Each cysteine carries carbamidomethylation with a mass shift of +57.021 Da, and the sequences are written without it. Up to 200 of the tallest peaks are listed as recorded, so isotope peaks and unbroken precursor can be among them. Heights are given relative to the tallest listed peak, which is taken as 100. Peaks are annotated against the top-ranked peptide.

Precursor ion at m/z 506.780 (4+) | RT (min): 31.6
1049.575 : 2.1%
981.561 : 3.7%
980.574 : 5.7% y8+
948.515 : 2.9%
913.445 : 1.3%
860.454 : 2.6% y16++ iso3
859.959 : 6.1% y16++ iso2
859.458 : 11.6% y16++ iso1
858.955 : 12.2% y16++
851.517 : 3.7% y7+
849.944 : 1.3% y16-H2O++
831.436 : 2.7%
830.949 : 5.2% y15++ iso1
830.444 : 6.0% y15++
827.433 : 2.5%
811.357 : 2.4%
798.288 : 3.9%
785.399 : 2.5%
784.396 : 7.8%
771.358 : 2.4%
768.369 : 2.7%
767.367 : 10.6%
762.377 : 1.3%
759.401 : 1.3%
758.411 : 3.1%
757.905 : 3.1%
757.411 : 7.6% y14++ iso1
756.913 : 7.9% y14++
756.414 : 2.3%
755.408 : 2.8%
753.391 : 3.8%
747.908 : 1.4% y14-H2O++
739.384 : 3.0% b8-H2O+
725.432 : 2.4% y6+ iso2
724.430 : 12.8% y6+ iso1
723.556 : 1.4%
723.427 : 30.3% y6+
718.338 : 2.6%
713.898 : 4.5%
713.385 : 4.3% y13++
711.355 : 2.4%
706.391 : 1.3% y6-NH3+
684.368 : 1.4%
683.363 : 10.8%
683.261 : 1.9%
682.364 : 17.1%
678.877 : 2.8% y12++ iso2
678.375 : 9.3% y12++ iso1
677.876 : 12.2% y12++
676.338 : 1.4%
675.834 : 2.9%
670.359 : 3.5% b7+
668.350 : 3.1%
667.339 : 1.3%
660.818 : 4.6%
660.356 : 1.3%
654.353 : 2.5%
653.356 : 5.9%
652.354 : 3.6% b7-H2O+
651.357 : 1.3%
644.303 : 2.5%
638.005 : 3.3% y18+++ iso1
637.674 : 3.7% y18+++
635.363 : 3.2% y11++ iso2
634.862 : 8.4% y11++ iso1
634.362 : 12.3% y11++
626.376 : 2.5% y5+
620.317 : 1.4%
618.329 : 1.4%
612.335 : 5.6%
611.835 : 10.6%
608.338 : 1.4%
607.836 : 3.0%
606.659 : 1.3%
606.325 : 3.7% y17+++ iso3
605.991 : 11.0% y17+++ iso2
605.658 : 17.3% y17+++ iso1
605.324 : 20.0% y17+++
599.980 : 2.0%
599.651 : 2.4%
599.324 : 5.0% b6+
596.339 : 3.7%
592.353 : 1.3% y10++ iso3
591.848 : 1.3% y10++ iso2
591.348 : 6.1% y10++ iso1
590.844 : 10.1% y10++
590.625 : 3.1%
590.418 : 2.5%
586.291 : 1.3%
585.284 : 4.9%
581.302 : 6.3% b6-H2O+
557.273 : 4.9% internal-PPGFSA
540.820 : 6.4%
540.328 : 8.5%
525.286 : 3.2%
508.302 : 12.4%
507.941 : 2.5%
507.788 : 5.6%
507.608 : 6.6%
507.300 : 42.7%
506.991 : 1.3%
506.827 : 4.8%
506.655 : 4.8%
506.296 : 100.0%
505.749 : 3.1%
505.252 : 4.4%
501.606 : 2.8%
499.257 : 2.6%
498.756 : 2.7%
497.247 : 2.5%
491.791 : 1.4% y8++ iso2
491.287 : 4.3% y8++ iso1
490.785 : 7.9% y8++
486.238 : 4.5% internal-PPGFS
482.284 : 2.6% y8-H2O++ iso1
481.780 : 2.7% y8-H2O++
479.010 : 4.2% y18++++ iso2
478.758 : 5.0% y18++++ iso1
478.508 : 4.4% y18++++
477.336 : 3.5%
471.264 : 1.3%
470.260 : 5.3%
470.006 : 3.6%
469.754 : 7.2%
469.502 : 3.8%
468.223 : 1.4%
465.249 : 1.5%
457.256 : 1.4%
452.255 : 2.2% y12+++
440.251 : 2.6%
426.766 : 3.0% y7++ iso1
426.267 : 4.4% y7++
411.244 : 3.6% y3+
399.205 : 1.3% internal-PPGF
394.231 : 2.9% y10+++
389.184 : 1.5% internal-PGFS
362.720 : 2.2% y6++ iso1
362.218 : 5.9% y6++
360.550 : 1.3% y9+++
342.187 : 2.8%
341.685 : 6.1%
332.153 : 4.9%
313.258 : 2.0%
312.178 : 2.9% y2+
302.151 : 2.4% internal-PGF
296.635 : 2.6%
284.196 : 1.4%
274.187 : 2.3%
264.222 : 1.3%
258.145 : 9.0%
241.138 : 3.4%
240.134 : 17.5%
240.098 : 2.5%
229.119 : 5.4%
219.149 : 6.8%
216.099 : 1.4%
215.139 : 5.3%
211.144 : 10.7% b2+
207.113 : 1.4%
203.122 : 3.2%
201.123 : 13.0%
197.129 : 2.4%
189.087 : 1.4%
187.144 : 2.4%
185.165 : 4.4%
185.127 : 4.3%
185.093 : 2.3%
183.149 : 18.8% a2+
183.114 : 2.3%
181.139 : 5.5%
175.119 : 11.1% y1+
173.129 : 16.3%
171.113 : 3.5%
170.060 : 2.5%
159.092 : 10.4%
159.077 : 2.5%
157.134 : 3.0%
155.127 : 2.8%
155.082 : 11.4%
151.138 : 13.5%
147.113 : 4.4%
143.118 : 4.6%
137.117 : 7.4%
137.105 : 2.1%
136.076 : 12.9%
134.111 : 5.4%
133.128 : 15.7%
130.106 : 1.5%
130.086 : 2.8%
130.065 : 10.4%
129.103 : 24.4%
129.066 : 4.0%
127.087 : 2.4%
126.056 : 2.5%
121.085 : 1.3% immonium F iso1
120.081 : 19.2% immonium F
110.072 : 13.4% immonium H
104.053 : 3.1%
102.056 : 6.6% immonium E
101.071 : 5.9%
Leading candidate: LPPGFSASSTVEKPSKVHR
Probability: 99%
Chemical formula: C90H146N26O27; Calculated mass: 2023.0851 Da; Bond coverage: 17 of 18; Protein: Nuclear pore complex protein Nup155 (NUP155, O75694); Protein positions: 392-410

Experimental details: Material from Homo sapiens was analysed. Sample details: extract: whole proteome; method: triplex SILAC (light/medium/heavy), basic reversed-phase fractionation, Q Exactive; silac mix: light DMSO, medium lenalidomide 1 uM, heavy lenalidomide 10 uM; fraction: 10. The digest was prepared with trypsin. Peptide fragmentation: HCD.